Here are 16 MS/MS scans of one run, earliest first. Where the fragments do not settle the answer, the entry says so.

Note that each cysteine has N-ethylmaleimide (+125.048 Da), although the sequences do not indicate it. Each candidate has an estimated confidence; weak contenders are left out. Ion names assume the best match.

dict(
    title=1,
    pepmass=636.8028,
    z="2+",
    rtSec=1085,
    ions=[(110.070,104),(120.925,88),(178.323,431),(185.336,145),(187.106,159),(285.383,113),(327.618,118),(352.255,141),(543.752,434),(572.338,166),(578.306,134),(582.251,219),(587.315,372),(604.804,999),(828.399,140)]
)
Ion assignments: 828.399 [y8], 543.752 [y10 2+], 187.106 [b2], 582.251 [b5], 604.804 [parent-CH4SO 2+], 110.070 [imm H]
Best match: SVEEHVM[Oxidation]AGAAR
Certainty: high
Observed mass: 1271.591 Da

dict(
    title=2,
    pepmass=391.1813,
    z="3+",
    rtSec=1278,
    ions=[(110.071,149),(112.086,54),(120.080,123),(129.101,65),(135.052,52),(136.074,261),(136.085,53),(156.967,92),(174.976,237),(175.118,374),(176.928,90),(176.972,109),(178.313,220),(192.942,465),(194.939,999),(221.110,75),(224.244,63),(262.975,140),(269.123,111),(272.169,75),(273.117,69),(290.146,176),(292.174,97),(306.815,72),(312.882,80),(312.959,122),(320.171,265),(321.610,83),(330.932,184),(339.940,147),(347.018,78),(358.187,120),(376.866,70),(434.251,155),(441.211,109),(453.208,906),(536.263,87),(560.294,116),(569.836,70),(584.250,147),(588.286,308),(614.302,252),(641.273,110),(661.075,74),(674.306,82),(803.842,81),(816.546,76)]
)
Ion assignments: 175.118 [y1], 290.146 [y2], 453.208 [y3], 584.250 [y4], 641.273 [y5], 320.171 [b2], 588.286 [b5], 273.117 [y2-NH3], 292.174 [a2], 560.294 [a5], 269.123 [internal-PNG], 112.086 [imm R-NH3], 136.074 [imm Y]
Best match: RYPNGMYDR
Certainty: very high
Observed mass: 1170.522 Da

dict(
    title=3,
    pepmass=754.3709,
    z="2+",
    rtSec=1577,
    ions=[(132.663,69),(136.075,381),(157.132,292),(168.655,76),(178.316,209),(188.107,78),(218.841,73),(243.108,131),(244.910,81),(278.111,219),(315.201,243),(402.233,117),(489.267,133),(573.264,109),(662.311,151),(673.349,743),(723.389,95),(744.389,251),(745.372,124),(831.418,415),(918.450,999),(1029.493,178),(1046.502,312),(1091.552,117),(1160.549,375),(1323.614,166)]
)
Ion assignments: 315.201 [y3], 402.233 [y4], 489.267 [y5], 673.349 [y7], 744.389 [y8], 831.418 [y9], 918.450 [y10], 1046.502 [y11], 1160.549 [y12], 1323.614 [y13], 662.311 [y13 2+], 573.264 [b5-NH3], 157.132 [a2], 745.372 [parent-H2O 2+], 243.108 [internal-NQ], 278.111 [internal-YN], 136.075 [imm Y]
Best match: AIYNQSSAPSSSPAK
Certainty: very high
Observed mass: 1506.727 Da

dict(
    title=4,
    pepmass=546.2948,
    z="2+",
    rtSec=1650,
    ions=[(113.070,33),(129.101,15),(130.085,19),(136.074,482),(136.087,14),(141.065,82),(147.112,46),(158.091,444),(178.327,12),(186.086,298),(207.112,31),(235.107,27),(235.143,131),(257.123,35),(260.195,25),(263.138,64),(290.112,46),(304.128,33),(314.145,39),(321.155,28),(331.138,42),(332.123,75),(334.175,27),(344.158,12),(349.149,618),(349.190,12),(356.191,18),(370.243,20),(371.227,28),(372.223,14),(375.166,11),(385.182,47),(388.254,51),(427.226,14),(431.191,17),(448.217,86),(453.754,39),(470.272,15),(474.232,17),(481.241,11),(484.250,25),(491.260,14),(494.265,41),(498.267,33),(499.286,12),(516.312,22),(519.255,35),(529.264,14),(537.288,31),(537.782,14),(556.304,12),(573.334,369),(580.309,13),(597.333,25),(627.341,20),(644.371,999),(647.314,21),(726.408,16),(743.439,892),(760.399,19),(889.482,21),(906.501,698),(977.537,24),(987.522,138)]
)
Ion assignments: 147.112 [y1], 260.195 [y2], 388.254 [y3], 516.312 [y4], 573.334 [y5], 644.371 [y6], 743.439 [y7], 372.223 [y7 2+], 906.501 [y8], 453.754 [y8 2+], 977.537 [y9], 186.086 [b2], 349.149 [b3], 448.217 [b4], 519.255 [b5], 129.101 [y1-H2O], 130.085 [y1-NH3], 370.243 [y3-H2O], 371.227 [y3-NH3], 499.286 [y4-NH3], 556.304 [y5-NH3], 627.341 [y6-NH3], 726.408 [y7-NH3], 889.482 [y8-NH3], 331.138 [b3-H2O], 332.123 [b3-NH3], 431.191 [b4-NH3], 158.091 [a2], 321.155 [a3], 491.260 [a5], 537.288 [parent-H2O 2+], 537.782 [parent-NH3 2+], 207.112 [internal-AY-CO], 235.107 [internal-AY], 235.143 [internal-YV-CO], 257.123 [internal-QQ], 263.138 [internal-YV], 314.145 [internal-GQQ], 334.175 [internal-AYV], 356.191 [internal-VAGQ], 385.182 [internal-AGQQ], 427.226 [internal-GQQI], 136.074 [imm Y]
Best match: NAYVAGQQIK
Certainty: very high
Observed mass: 1090.575 Da

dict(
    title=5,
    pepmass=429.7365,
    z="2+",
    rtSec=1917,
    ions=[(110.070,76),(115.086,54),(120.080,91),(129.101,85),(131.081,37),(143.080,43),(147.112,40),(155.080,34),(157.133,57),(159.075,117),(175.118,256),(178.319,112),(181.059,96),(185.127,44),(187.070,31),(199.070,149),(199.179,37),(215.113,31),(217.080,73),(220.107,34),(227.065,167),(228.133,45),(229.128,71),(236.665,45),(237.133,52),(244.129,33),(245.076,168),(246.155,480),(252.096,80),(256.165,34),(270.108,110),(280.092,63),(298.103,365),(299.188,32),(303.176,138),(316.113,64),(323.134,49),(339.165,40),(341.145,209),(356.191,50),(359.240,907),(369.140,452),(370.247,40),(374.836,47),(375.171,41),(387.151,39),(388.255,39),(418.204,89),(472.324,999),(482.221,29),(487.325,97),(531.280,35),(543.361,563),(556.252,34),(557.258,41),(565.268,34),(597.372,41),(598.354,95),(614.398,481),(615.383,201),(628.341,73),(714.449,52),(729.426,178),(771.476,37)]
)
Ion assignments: 175.118 [y1], 246.155 [y2], 359.240 [y3], 472.324 [y4], 236.665 [y4 2+], 543.361 [y5], 614.398 [y6], 729.426 [y7], 245.076 [b2], 316.113 [b3], 387.151 [b4], 229.128 [y2-NH3], 597.372 [y6-NH3], 299.188 [y6-NH3 2+], 227.065 [b2-H2O], 298.103 [b3-H2O], 369.140 [b4-H2O], 482.221 [b5-H2O], 217.080 [a2], 115.086 [internal-AA-CO], 143.080 [internal-AA], 157.133 [internal-AL-CO], 159.075 [internal-DA-CO], 185.127 [internal-AL], 187.070 [internal-DA], 256.165 [internal-AAL]
Best match: EDAALIAR
Certainty: very high
Observed mass: 857.458 Da
Probable second peptide in the scan: SGVQVQIK (2+), giving 147.112 [y1], 244.129 [b3], 388.255 [y3], 487.325 [y4], 615.383 [y5], 714.449 [y6], 771.476 [y7]

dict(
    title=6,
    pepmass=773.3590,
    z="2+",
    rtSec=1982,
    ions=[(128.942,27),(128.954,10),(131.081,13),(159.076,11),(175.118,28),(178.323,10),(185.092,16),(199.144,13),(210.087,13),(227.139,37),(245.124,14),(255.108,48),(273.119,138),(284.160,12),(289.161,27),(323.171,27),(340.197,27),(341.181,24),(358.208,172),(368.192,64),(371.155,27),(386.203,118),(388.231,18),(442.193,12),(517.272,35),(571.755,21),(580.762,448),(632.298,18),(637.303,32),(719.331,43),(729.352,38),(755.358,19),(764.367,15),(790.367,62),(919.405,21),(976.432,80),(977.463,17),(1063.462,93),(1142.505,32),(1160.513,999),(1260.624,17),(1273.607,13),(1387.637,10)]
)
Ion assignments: 175.118 [y1], 289.161 [y3], 388.231 [y4], 517.272 [y5], 632.298 [y6], 719.331 [y7], 790.367 [y8], 919.405 [y9], 976.432 [y10], 1063.462 [y11], 1160.513 [y12], 580.762 [y12 2+], 1273.607 [y13], 637.303 [y13 2+], 1387.637 [y15], 159.076 [b2], 273.119 [b4], 386.203 [b5], 1142.505 [y12-H2O], 571.755 [y12-H2O 2+], 255.108 [b4-H2O], 368.192 [b5-H2O], 131.081 [a2], 245.124 [a4], 358.208 [a5], 185.092 [internal-PS], 371.155 [internal-PSGE], 442.193 [internal-PSGEA]
Best match: SAGGLPSGEASDEVGGR
Certainty: very high
Observed mass: 1544.703 Da

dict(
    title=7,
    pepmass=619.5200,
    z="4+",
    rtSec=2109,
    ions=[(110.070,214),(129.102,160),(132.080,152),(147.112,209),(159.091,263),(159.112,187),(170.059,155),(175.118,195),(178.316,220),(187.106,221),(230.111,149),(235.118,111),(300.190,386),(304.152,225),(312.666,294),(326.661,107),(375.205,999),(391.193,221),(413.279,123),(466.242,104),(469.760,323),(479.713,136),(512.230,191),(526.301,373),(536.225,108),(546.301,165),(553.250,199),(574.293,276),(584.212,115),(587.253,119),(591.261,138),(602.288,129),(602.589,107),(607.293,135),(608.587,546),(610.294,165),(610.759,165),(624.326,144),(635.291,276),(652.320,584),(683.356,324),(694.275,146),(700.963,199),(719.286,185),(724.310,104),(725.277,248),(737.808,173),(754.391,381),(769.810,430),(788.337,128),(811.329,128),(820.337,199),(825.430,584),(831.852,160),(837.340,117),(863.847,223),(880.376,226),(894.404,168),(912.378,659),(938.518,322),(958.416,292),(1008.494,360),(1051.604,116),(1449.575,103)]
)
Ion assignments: 147.112 [y1], 375.205 [y3], 724.310 [y6], 958.416 [y8], 479.713 [y8 2+], 719.286 [y11 2+], 769.810 [y12 2+], 820.337 [y13 2+], 863.847 [y14 2+], 912.378 [y15 2+], 608.587 [y15 3+], 553.250 [b5], 652.320 [b6], 326.661 [b6 2+], 700.963 [b18 3+], 129.102 [y1-H2O], 737.808 [y12-CH4SO 2+], 788.337 [y13-CH4SO 2+], 811.329 [y13-H2O 2+], 831.852 [y14-CH4SO 2+], 880.376 [y15-CH4SO 2+], 624.326 [a6], 584.212 [internal-PHM[Oxidation]SD], 110.070 [imm H], 159.091 [imm W]
Best match: WATHGVPSTTNCHPHM[Oxidation]SDPMK
Certainty: high
Observed mass: 2474.051 Da

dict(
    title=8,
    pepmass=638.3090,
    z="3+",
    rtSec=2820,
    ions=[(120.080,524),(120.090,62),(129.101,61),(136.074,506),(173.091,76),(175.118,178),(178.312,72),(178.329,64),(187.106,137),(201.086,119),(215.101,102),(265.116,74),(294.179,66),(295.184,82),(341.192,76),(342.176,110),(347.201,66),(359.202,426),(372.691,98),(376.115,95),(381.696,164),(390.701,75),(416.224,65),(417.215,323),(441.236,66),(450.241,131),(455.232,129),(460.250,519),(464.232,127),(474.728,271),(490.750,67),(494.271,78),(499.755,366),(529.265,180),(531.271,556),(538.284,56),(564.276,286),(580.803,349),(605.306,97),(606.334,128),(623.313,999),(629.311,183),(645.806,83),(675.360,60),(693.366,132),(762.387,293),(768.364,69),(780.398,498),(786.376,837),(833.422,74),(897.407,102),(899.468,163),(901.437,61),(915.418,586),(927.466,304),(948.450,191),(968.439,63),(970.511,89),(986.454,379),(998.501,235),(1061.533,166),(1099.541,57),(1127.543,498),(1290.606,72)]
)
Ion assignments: 175.118 [y1], 359.202 [y3], 460.250 [y4], 623.313 [y5], 786.376 [y6], 915.418 [y7], 986.454 [y8], 341.192 [b3], 606.334 [b6], 693.366 [b7], 780.398 [b8], 390.701 [b8 2+], 927.466 [b9], 464.232 [b9 2+], 998.501 [b10], 499.755 [b10 2+], 1127.543 [b11], 564.276 [b11 2+], 1290.606 [b12], 645.806 [b12 2+], 342.176 [y3-NH3], 605.306 [y5-H2O], 768.364 [y6-H2O], 897.407 [y7-H2O], 968.439 [y8-H2O], 675.360 [b7-H2O], 762.387 [b8-H2O], 381.696 [b8-H2O 2+], 455.232 [b9-H2O 2+], 490.750 [b10-H2O 2+], 899.468 [a9], 970.511 [a10], 173.091 [internal-AE-CO], 201.086 [internal-AE], 265.116 [internal-YT], 120.080 [imm F], 136.074 [imm Y]
Best match: SPRPPASSFAEYYTPSR
Certainty: very high
Organism: Rhodotorula toruloides
Observed mass: 1911.905 Da

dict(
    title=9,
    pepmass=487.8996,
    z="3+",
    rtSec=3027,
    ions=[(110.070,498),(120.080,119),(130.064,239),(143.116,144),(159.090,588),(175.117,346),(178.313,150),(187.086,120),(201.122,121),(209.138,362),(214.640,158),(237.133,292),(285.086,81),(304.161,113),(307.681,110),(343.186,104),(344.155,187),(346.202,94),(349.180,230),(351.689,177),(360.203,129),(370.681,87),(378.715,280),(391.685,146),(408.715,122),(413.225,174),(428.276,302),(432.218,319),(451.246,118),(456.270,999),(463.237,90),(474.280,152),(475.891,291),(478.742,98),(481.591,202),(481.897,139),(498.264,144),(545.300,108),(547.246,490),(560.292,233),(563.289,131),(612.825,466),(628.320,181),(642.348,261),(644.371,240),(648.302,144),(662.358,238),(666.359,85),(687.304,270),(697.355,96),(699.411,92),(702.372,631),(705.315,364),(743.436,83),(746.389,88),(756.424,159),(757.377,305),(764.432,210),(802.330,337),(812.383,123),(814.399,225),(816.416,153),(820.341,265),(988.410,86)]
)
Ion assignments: 175.117 [y1], 304.161 [y2], 432.218 [y3], 547.246 [y4], 705.315 [y6], 820.341 [y7], 343.186 [b2], 456.270 [b3], 642.348 [b4], 757.377 [b5], 814.399 [b6], 687.304 [y6-H2O], 344.155 [y6-H2O 2+], 802.330 [y7-H2O], 988.410 [y8-H2O], 370.681 [b5-NH3 2+], 428.276 [a3], 481.897 [parent-H2O 3+], 159.090 [imm W]
Best match: RWIWDGTDQER
Certainty: very high
Organism: Rhodotorula toruloides
Observed mass: 1460.677 Da

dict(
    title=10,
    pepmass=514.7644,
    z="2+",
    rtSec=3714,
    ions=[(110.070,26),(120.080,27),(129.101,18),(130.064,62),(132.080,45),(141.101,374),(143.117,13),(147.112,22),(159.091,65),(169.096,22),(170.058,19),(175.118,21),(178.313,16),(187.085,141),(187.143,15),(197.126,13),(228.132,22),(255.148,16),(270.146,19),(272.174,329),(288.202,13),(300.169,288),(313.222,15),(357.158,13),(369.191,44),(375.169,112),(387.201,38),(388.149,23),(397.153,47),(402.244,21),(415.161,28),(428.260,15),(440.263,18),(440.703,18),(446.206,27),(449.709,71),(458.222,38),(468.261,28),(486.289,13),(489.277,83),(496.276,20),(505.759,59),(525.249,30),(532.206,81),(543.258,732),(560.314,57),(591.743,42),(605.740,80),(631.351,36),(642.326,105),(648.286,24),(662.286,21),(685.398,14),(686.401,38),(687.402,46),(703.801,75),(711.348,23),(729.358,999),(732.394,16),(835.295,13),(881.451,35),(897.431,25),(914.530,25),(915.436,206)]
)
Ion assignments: 147.112 [y1], 375.169 [y2], 446.206 [y3], 543.258 [y4], 642.326 [y5], 729.358 [y6], 915.436 [y7], 458.222 [y7 2+], 300.169 [b2], 387.201 [b3], 129.101 [y1-H2O], 357.158 [y2-H2O], 525.249 [y4-H2O], 711.348 [y6-H2O], 897.431 [y7-H2O], 449.709 [y7-NH3 2+], 369.191 [b3-H2O], 468.261 [b4-H2O], 272.174 [a2], 505.759 [parent-H2O 2+], 141.101 [internal-PA-CO], 169.096 [internal-PA], 197.126 [internal-VP], 397.153 [internal-PAC], 159.091 [imm W]
Best match: LWSVPACK
Certainty: very high
Observed mass: 1027.514 Da

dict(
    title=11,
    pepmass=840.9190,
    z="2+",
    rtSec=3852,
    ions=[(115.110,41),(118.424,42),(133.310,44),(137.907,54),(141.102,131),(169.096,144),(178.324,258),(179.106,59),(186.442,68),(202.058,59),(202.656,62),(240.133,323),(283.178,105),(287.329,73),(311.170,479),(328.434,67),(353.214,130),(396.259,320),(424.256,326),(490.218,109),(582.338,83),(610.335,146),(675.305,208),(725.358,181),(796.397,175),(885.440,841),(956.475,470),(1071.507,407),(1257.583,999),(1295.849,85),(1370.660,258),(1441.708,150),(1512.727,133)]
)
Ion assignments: 490.218 [y6], 675.305 [y9], 885.440 [y11], 956.475 [y12], 1071.507 [y13], 1257.583 [y14], 1370.660 [y15], 1441.708 [y16], 1512.727 [y17], 169.096 [b2], 240.133 [b3], 311.170 [b4], 424.256 [b5], 610.335 [b6], 725.358 [b7], 796.397 [b8], 141.102 [a2], 283.178 [a4], 396.259 [a5], 582.338 [a6]
Best match: APAAIWDAPLGAGGGGGDK
Certainty: very high
Observed mass: 1679.823 Da

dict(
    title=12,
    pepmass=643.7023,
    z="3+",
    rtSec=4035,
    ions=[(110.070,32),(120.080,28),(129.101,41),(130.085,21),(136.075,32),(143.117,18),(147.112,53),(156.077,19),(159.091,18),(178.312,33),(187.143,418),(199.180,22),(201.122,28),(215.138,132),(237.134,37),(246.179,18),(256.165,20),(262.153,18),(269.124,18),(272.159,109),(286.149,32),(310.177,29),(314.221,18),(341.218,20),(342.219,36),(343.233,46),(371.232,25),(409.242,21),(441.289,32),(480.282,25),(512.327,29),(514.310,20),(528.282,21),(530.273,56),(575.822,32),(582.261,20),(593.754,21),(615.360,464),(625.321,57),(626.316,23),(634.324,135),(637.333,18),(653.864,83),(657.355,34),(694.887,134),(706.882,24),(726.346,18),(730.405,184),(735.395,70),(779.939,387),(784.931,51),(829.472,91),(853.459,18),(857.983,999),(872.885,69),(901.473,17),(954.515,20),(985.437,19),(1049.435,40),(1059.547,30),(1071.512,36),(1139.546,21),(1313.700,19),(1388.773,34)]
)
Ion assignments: 147.112 [y1], 246.179 [y2], 409.242 [y3], 480.282 [y4], 1388.773 [y11], 694.887 [y11 2+], 730.405 [y12 2+], 779.939 [y13 2+], 829.472 [y14 2+], 857.983 [y15 2+], 215.138 [b2], 272.159 [b3], 371.232 [b4], 129.101 [y1-H2O], 130.085 [y1-NH3], 187.143 [a2], 343.233 [a4], 256.165 [internal-GVV], 110.070 [imm H], 136.075 [imm Y]
Best match: TLGVVAPELRHYIAYVK
Certainty: very high
Observed mass: 1928.085 Da

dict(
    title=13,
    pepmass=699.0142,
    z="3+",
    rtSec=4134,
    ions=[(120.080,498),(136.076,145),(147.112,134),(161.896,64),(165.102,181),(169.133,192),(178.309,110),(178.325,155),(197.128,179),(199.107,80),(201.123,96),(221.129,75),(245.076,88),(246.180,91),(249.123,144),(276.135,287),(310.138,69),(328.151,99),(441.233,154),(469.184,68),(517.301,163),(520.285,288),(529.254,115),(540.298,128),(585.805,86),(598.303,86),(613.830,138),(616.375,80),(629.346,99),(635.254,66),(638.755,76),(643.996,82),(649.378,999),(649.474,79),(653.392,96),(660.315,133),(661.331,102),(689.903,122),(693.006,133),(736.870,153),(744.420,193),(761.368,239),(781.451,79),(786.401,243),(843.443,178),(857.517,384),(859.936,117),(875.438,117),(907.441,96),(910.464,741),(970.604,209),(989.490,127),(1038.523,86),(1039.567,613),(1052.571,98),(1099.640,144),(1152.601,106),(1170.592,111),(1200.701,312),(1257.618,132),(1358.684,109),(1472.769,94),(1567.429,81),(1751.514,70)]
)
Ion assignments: 147.112 [y1], 629.346 [y4], 843.443 [y6], 1039.567 [y8], 520.285 [y8 2+], 1170.592 [y9], 585.805 [y9 2+], 1257.618 [y10], 1358.684 [y11], 736.870 [y12 2+], 786.401 [y13 2+], 859.936 [y14 2+], 910.464 [y15 2+], 276.135 [b2], 1152.601 [y9-H2O], 907.441 [b8-H2O], 693.006 [parent-H2O 3+], 120.080 [imm F], 136.076 [imm Y]
Best match: FQTFVNTSMPVVDYYRK
Certainty: very high
Observed mass: 2094.021 Da
Probable second peptide in the scan: VPTELIQVGDVVK (2+), giving 197.128 [b2], 517.301 [y5], 653.392 [b6], 781.451 [b7], 857.517 [y8], 970.604 [y9], 1052.571 [b10], 1099.640 [y10]

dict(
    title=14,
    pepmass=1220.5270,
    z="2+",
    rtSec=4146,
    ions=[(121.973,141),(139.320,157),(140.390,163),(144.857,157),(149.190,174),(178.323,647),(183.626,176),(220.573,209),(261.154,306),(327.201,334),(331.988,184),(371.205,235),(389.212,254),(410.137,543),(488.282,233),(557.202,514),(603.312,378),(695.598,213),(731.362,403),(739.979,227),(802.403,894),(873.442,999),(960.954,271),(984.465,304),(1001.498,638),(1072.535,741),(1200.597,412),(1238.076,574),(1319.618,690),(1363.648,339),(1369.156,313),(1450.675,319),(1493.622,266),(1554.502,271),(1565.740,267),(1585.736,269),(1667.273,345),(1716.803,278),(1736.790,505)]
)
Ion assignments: 261.154 [y2], 389.212 [y3], 488.282 [y4], 603.312 [y5], 731.362 [y6], 802.403 [y7], 873.442 [y8], 1001.498 [y9], 1072.535 [y10], 1200.597 [y11], 1363.648 [y12], 1450.675 [y13], 1565.740 [y14], 1736.790 [y16], 410.137 [b3], 557.202 [b4], 371.205 [y3-H2O], 984.465 [y9-NH3]
Best match: M[Oxidation]FDFFGNDSYQAQAAQDVQNK
Certainty: very high
Observed mass: 2439.039 Da

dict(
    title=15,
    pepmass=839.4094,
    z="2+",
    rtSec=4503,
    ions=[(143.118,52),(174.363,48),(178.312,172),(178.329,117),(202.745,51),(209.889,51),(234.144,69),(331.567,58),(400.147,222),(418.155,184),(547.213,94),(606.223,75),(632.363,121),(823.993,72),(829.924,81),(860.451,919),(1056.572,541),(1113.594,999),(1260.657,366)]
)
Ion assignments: 234.144 [y2], 632.363 [y6], 860.451 [y8], 1056.572 [y10], 1113.594 [y11], 1260.657 [y12], 418.155 [b4], 400.147 [b4-H2O], 547.213 [b5-H2O]
Best match: DSNTFGPVPMGLVESK
Certainty: high
Organism: Rhodotorula toruloides
Observed mass: 1676.804 Da

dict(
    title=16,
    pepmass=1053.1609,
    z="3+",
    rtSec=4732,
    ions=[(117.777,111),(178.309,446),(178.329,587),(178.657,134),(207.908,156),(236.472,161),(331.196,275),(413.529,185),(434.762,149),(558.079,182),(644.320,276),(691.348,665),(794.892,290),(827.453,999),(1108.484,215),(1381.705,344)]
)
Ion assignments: 331.196 [y3], 1108.484 [y9], 827.453 [b7], 644.320 [b11 2+], 794.892 [b14 2+]
Best match: RHTFSVVPFTDVDSYANLDEEFQEPSK
Certainty: low
Observed mass: 3156.461 Da

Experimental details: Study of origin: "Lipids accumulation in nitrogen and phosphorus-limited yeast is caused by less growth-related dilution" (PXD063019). Species listed for the study: Yarrowia lipolytica and Rhodotorula toruloides. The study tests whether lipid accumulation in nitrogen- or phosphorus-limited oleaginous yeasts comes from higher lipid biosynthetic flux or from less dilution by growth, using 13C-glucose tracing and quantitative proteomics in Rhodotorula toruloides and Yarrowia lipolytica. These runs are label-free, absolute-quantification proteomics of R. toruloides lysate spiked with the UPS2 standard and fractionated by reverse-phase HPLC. Enzyme used for proteolysis: trypsin. Tandem mass spectra were obtained by HCD.